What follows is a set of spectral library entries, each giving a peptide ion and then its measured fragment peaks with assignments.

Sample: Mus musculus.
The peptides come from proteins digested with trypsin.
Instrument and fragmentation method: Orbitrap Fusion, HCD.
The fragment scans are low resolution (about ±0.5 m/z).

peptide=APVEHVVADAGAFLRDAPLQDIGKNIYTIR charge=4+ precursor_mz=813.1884
129.08	25	?
136.07	10	imm(Y)
141.10	15	a2
169.06	16	b2
175.08	14	y1
186.04	13	?
209.06	9	?
237.10	10	?
242.13	16	?
243.16	8	?
268.20	12	b3
276.10	14	?
339.10	7	?
361.22	8	?
366.13	10	?
371.20	9	y3-H2O
389.28	14	y3
397.20	13	b4
446.30	8	?
454.32	19	y7++
460.27	13	?
465.24	8	?
474.30	11	?
482.89	32	y8++
534.22	18	b5
535.27	10	?
539.55	32	y9++
540.43	9	?
552.34	20	y4
585.50	12	?
633.26	29	b6
634.25	14	b6 13C
649.50	10	?
653.25	10	?
660.92	11	y11++
665.39	16	y5
714.50	40	?
746.97	23	?
778.44	53	y21+++
779.42	45	?
795.85	82	?
796.69	28	?
809.10	96	?
840.18	40	y23+++
860.67	45	b17++
869.65	35	?
873.49	100	y24+++
906.48	81	y25+++
907.45	39	?
952.15	89	y26+++
964.55	47	y8
965.67	46	?
995.01	36	y27+++
1004.09	33	?
1025.86	40	b29+++
1028.17	28	y28+++
1029.51	20	b20++
1087.31	72	b21++
1088.23	37	?
1102.74	8	y19++
1131.29	9	y20++
1138.69	9	?
1143.86	21	b22++
1147.77	11	?
1166.86	20	y21++
1223.82	11	?
1224.86	8	?
1259.96	16	y23++
1263.65	7	?
1270.01	9	?
1284.16	8	b25-H2O++
1309.53	20	y24++
1310.30	18	?
1342.57	5	?
1348.91	4	?
1358.92	5	y25++
1377.63	4	b14
1410.70	2	?
1426.75	2	?
1427.75	2	?
1436.30	3	?
1441.70	5	?
1444.03	3	?
1754.41	2	?
Est. probability: 99%

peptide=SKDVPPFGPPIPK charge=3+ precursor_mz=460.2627
120.23	19	imm(F)
129.12	47	y1-H2O
136.14	17	?
147.11	29	y1
155.01	16	?
199.18	17	b2-NH3
216.17	23	b2
244.18	100	y2
250.27	30	?
252.17	26	?
264.25	35	b5++
276.28	25	y5++
308.23	22	?
312.88	37	b6++
337.49	46	?
365.20	22	?
371.24	16	?
372.38	16	?
403.42	29	?
428.10	35	?
430.25	71	b4
442.33	22	?
454.33	26	y4
512.29	17	?
527.29	71	b5
528.33	24	b5 13C
549.36	13	?
551.42	59	y5
552.39	20	y5 13C
608.40	60	y6
609.37	29	y6 13C
610.40	9	?
624.22	9	b6
680.42	12	?
694.39	25	?
729.36	10	?
732.41	11	?
751.47	13	?
752.43	12	?
755.47	41	y7
756.48	22	y7 13C
808.34	5	?
819.49	5	?
828.44	9	b8
829.37	7	?
852.53	23	y8
853.48	14	y8 13C
909.49	1	?
933.60	2	?
949.61	2	y9
965.47	2	?
1008.54	1	?
1012.41	2	?
1031.48	1	?
Est. probability: 99%

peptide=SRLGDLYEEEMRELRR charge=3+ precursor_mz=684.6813
129.16	2	?
132.14	2	?
136.05	2	imm(Y)
157.10	5	y1-H2O
175.16	30	y1
176.19	2	?
226.13	2	b2-H2O
227.13	8	b2-NH3
228.10	1	?
243.13	4	?
244.15	4	b2
259.10	1	?
400.78	2	?
422.08	3	?
430.99	16	y6++
432.04	3	?
486.86	2	?
495.55	5	?
529.30	13	b5
530.24	4	b5 13C
551.24	2	?
560.02	6	?
560.99	1	?
573.40	1	?
633.07	30	?
664.89	44	?
665.55	22	?
678.92	66	precursor-H2O+++
679.53	100	?
732.51	3	?
740.53	3	b12++
753.68	3	?
754.61	3	?
762.63	16	y11++
763.56	5	?
805.16	4	b13++
827.64	3	?
836.65	4	?
848.71	6	y13++
870.68	2	?
896.61	4	?
905.12	7	y14++
918.62	18	?
919.54	8	?
939.70	33	b15++
940.63	14	?
948.70	7	?
1038.54	2	?
1039.67	1	?
1063.52	3	b9
1064.53	1	b9 13C
1124.58	1	?
1125.55	3	?
1126.52	3	?
1192.55	5	b10
1193.57	4	b10 13C
1194.61	1	?
Est. probability: 99%

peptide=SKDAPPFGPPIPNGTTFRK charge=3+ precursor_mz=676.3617
129.12	41	y1-H2O
130.05	8	?
147.11	6	y1
155.04	6	?
175.11	8	?
187.16	8	?
212.11	11	?
215.19	6	?
216.17	9	b2
226.14	8	y3++
244.13	9	?
245.15	6	?
313.16	8	b3-H2O
343.15	13	?
357.19	38	?
365.31	8	?
385.14	8	b4-NH3
399.15	9	?
402.20	15	b4
452.36	18	?
460.94	74	y8++
461.91	18	?
470.31	21	?
497.94	28	b10++
507.30	8	?
540.47	11	?
542.86	7	y15+++
554.44	11	b11++
581.35	7	?
584.49	8	?
614.59	31	y11++
637.35	22	?
667.15	10	?
668.03	11	?
706.40	12	?
709.49	13	y6
733.70	12	?
734.68	54	?
765.06	17	y14++
783.64	13	?
800.38	27	b8
801.45	16	b8 13C
813.72	86	y15++
814.51	34	?
823.49	15	y7
827.79	18	?
903.48	11	y8-NH3
906.65	17	y17++
913.74	8	?
920.52	100	y8
921.52	52	y8 13C
922.50	16	?
1012.64	4	?
1013.56	6	?
1040.20	6	?
1079.58	5	a11
1080.64	6	?
1090.74	4	?
1107.61	27	b11
1108.59	18	b11 13C
1109.58	7	?
1130.64	14	y10
1131.62	7	y10 13C
1135.56	3	?
1211.92	1	?
1222.61	2	?
1227.75	4	y11
1228.75	3	y11 13C
1284.71	3	y12
1285.62	2	y12 13C
1305.79	1	?
1431.67	1	y13
1529.87	2	?
Est. probability: 99%